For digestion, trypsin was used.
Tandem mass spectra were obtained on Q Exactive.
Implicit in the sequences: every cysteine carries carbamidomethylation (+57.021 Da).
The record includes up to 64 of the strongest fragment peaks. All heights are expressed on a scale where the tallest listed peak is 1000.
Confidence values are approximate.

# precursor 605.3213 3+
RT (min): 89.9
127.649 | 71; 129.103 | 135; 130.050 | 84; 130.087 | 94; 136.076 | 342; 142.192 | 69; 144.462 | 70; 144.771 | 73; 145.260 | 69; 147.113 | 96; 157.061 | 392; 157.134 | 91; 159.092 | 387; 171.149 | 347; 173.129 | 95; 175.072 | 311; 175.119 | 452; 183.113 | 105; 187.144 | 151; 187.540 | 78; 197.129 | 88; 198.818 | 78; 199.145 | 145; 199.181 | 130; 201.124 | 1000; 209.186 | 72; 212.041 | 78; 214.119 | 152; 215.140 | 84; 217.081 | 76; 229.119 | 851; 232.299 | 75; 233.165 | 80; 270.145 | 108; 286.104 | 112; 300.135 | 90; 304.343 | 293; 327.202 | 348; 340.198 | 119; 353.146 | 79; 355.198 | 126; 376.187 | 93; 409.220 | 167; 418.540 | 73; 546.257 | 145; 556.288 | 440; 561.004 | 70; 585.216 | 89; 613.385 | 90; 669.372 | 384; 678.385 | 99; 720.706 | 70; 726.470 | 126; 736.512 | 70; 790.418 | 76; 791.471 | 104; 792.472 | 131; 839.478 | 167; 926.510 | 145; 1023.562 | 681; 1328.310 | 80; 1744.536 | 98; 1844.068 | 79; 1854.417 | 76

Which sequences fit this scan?
VEFSTVQPSGLLFYAR - very high, 99%

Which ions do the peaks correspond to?
201.124 = a2; 229.119 = b2; 1023.562 = y9; 175.119 = y1; 556.288 = y4; 669.372 = y5; 136.076 = immonium Y; 839.478 = y7; 409.220 = y3; 546.257 = b5-H2O; 926.510 = y8; 355.198 = internal PSGL; 376.187 = b3

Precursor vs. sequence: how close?
The calculated m/z is 605.3210, so the error is +0.6 ppm.

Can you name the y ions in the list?
y1, y3, y4, y5, y7, y8 and y9.

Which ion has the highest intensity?
Assignment for m/z 201.124: a2, i.e. the first 2 residues (VE), charge 1+, minus CO.

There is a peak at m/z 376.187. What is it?
The peak at m/z 376.187 is b3: the first 3 residues (VEF), charge 1+.